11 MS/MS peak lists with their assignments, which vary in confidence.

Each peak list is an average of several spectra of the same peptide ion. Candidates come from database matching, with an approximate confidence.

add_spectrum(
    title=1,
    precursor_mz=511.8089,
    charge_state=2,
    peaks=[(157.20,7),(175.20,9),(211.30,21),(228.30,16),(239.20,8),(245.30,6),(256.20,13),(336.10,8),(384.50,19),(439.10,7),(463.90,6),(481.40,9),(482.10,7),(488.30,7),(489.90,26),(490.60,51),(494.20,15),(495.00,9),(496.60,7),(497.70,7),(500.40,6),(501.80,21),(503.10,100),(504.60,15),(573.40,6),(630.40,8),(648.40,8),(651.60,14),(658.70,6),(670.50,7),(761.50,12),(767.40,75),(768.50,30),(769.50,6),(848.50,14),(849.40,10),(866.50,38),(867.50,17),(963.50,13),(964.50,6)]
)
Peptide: RVPPPTLSR, 0.99
Backbone bonds with an ion: 7 of 8
Fragment annotation: 503.10 = prec-H2O²⁺, 767.40 = y7, 866.50 = y8, 768.50 = y7 isotope, 384.50 = y7²⁺, 867.50 = y8 isotope, 228.30 = a2, 848.50 = b8, 256.20 = b2, 761.50 = b7, 175.20 = y1, 648.40 = b6, 630.40 = b6-H2O, 239.20 = b2-NH3, 670.50 = y6, 157.20 = y1-H2O, 573.40 = y5

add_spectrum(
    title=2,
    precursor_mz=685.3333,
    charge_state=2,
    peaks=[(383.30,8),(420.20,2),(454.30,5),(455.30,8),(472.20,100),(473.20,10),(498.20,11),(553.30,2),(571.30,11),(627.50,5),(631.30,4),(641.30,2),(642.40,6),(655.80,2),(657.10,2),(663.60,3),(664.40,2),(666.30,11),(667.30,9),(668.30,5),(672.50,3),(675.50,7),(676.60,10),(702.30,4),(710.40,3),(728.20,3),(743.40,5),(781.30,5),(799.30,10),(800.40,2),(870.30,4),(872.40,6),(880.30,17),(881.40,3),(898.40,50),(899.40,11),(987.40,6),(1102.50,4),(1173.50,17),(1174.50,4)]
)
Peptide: PVADDETAVPNNK, 0.99
Backbone bonds with an ion: 8 of 12
Fragment annotation: 472.20 = y4, 898.40 = b9, 1173.50 = y11, 880.30 = b9-H2O, 498.20 = b5, 571.30 = y5, 899.40 = b9 isotope, 676.60 = prec-H2O²⁺, 473.20 = y4 isotope, 799.30 = b8, 455.30 = y4-NH3, 383.30 = b4, 872.40 = y8, 987.40 = y9, 642.40 = y6, 743.40 = y7, 781.30 = b8-H2O, 454.30 = y4-H2O, 1174.50 = y11 isotope, 1102.50 = y10, 728.20 = b7, 710.40 = b7-H2O, 800.40 = b8 isotope, 553.30 = y5-H2O

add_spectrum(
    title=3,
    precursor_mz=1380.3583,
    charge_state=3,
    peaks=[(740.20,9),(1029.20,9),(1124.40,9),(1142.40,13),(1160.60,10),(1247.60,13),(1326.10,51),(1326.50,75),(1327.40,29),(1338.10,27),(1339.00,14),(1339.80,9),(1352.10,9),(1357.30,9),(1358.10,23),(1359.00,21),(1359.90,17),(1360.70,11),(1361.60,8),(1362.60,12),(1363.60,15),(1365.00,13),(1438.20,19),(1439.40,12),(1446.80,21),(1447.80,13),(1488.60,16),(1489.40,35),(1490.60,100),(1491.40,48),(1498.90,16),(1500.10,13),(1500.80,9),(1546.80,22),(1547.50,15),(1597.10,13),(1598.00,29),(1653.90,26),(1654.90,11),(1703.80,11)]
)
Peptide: TLYDIQVLTLSQLPEIEDM(ox)EISLPNIHYFNIDMSK, 0.45 / TLYDIQVLTLSQLPEIEDMEISLPNIHYFNIDM(ox)SK, 0.15 / other, 0.40
Same sequence; the site is what is uncertain.
Fragment annotation, taking the likeliest candidate: 1490.60 = y25²⁺, 1326.50 = y22²⁺, 1653.90 = y28²⁺, 1546.80 = y26²⁺, 1446.80 = y24²⁺, 1363.60 = y11-H2O, 1247.60 = b11, 1597.10 = y27²⁺, 1703.80 = y29²⁺, 1160.60 = b10, 740.20 = y12²⁺

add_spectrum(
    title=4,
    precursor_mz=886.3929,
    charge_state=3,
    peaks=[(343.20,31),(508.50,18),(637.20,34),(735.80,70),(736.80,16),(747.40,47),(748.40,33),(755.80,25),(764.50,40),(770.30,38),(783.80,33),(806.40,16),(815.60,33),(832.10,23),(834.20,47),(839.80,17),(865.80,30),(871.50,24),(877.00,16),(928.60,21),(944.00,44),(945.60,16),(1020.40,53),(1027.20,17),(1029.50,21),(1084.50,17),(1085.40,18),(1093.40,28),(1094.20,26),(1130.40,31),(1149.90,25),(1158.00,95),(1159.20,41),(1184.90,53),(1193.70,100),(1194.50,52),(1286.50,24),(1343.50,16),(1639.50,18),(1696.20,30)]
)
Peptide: SM(ox)FLQM(ox)GTTTGPPGEAGGASGM(ox)AEAPR, 0.90
Backbone bonds with an ion: 11 of 26
Fragment annotation: 1193.70 = b25²⁺, 1158.00 = b24²⁺, 735.80 = y16²⁺, 747.40 = y7, 834.20 = y8, 764.50 = y17²⁺, 770.30 = b6, 1130.40 = b10, 343.20 = y3, 865.80 = y19²⁺, 1093.40 = b23²⁺, 755.80 = y17-NH3²⁺ or y17-H2O²⁺, 928.60 = b8, 1029.50 = b9, 839.80 = b17-H2O²⁺ or b17-NH3²⁺, 1084.50 = b23-H2O²⁺, 877.00 = b18²⁺

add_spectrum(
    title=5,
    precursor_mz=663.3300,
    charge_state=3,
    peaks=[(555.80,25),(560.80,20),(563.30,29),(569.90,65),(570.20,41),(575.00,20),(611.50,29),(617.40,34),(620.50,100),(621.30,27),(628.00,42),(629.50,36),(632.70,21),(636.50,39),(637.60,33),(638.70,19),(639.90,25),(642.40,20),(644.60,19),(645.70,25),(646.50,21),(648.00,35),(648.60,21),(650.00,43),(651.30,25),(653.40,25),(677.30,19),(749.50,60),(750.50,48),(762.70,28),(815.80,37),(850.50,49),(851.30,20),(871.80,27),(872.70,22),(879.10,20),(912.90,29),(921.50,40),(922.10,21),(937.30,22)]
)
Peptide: SALEM(ox)SNTAPTAAVSTPPAR, 0.90
Backbone bonds with an ion: 3 of 19
Fragment annotation: 620.50 = y13²⁺, 569.90 = y12²⁺, 749.50 = b7, 850.50 = b8, 921.50 = b9, 611.50 = y6-NH3 or y13-H2O²⁺

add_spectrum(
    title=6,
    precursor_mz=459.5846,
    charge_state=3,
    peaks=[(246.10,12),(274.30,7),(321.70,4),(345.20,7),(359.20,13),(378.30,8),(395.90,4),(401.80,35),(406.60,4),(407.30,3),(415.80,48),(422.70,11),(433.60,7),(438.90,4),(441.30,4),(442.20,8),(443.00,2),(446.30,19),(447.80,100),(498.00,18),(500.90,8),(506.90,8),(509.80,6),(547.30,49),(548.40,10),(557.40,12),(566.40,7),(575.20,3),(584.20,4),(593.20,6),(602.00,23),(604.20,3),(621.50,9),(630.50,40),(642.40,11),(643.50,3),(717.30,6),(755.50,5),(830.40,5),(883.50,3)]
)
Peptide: Q(pyro)VHQALRDALSR, 0.90
Backbone bonds with an ion: 5 of 11
Fragment annotation: 547.30 = b5, 415.80 = y7²⁺, 401.80 = b11³⁺, 602.00 = b11²⁺, 446.30 = y4, 359.20 = y6²⁺, 642.40 = b6-H2O, 422.70 = y11³⁺, 548.40 = b5 isotope, 274.30 = b5²⁺, 717.30 = y6, 830.40 = y7, 883.50 = y8-H2O, 643.50 = b6-H2O isotope

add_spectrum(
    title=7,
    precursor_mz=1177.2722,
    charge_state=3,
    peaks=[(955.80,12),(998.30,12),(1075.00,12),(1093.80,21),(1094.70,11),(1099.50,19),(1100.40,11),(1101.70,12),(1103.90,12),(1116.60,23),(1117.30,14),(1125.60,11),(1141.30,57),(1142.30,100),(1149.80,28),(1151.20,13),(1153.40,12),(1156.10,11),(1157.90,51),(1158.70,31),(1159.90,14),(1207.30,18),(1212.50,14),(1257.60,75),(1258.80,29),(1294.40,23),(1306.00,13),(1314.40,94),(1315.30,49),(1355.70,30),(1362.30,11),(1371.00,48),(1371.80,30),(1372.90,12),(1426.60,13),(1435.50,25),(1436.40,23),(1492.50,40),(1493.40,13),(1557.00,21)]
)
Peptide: TTGSAENEILTVQYLLEQITLIEEQSNSLHR, 0.90
Backbone bonds with an ion: 12 of 30
Fragment annotation: 1314.40 = y22²⁺, 1257.60 = y21²⁺, 1157.90 = y19²⁺, 1371.00 = y23²⁺, 1492.50 = y25²⁺, 1435.50 = y24²⁺, 1557.00 = y26²⁺, 1093.80 = y18²⁺, 1099.50 = y9 or b11-H2O, 1207.30 = y20²⁺ or b22-H2O²⁺, 1117.30 = b11, 1212.50 = y10, 1426.60 = y12, 955.80 = y16²⁺

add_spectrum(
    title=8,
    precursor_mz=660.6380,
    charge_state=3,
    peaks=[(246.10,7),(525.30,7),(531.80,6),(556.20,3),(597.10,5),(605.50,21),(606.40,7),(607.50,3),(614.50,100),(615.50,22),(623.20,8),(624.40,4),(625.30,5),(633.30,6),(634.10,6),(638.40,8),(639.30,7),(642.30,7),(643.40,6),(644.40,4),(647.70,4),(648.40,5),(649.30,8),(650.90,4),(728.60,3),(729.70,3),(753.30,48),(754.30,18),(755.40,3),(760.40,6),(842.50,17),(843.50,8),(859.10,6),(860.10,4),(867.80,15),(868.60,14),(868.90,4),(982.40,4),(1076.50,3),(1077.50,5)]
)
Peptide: Q(pyro)FEHLDPQNQHTFEAR, 0.90
Backbone bonds with an ion: 6 of 15
Fragment annotation: 614.50 = y10²⁺, 753.30 = b6, 605.50 = y10-H2O²⁺ or y5-H2O, 754.30 = b6 isotope, 867.80 = b14²⁺, 623.20 = y5, 638.40 = b5, 525.30 = b4, 246.10 = y2, 760.40 = y6, 728.60 = y12²⁺

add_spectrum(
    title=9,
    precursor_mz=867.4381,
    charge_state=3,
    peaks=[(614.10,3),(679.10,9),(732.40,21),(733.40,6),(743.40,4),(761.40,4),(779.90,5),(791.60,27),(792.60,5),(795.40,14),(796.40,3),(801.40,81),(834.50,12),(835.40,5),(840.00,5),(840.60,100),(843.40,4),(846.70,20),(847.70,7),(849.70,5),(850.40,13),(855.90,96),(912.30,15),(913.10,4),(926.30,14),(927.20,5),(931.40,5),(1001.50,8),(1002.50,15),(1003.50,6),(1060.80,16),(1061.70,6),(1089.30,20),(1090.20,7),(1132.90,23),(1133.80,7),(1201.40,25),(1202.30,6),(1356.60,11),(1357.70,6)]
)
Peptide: QAHSGPTVLQPKPEAQAQPQM(ox)QGR, 0.90
Backbone bonds with an ion: 10 of 23
Fragment annotation: 855.90 = y15²⁺, 801.40 = y22³⁺, 791.60 = y14²⁺, 1201.40 = y22²⁺, 1132.90 = y21²⁺, 732.40 = y6, 1089.30 = y20²⁺, 1060.80 = y19²⁺, 912.30 = y16²⁺, 1002.50 = b10-NH3, 926.30 = b18-H2O²⁺ or b18-NH3²⁺, 1356.60 = y12, 679.10 = y12²⁺ or b7, 1001.50 = b10-H2O, 733.40 = y6 isotope, 1003.50 = b10-NH3 isotope, 1357.70 = y12 isotope, 931.40 = y8, 761.40 = b8-NH3, 843.40 = y7-NH3

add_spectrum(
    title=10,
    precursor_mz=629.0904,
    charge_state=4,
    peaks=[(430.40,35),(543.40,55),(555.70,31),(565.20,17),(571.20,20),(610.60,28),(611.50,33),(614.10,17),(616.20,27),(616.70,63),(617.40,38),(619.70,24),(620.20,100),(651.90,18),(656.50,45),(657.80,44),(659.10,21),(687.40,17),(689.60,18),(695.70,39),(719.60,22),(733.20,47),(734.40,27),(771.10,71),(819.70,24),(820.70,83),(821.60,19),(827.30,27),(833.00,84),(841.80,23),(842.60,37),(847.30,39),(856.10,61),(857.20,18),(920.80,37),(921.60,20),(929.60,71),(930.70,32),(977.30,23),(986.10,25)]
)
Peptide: QKPQTAEEAFHSIGEGFLLLLGK, 0.90
Backbone bonds with an ion: 7 of 22
Fragment annotation: 620.20 = b17³⁺, 771.10 = b21³⁺, 929.60 = b17²⁺, 856.10 = b16²⁺, 543.40 = y5, 733.20 = b20³⁺, 656.50 = y6, 657.80 = b18³⁺, 695.70 = b19³⁺, 842.60 = y8-H2O, 430.40 = y4, 827.30 = b15²⁺, 986.10 = b18²⁺

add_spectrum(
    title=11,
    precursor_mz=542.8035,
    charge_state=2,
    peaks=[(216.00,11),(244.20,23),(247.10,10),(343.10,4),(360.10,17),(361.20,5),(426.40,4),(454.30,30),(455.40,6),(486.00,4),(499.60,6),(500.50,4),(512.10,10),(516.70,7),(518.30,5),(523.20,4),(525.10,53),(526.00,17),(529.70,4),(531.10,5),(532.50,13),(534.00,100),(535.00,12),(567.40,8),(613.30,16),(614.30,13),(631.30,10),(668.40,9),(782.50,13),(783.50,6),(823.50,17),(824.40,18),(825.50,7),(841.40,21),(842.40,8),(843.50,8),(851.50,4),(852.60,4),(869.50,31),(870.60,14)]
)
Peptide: NTSNTLPIPK, 0.99
Backbone bonds with an ion: 7 of 9
Fragment annotation: 534.00 = prec-H2O²⁺, 869.50 = y8, 454.30 = y4, 244.20 = y2, 841.40 = b8, 824.40 = b8-NH3, 823.50 = b8-H2O, 613.30 = b6-H2O, 870.60 = y8 isotope, 782.50 = y7, 216.00 = b2, 631.30 = b6, 668.40 = y6, 567.40 = y5, 842.40 = b8 isotope, 825.50 = b8-NH3 isotope, 455.40 = y4 isotope, 783.50 = y7 isotope, 518.30 = b5, 851.50 = y8-H2O, 486.00 = y9²⁺

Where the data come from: Sample: Rattus norvegicus. Which fragmentation method? CID. Fragment masses are of low resolution, good to about 0.5 m/z.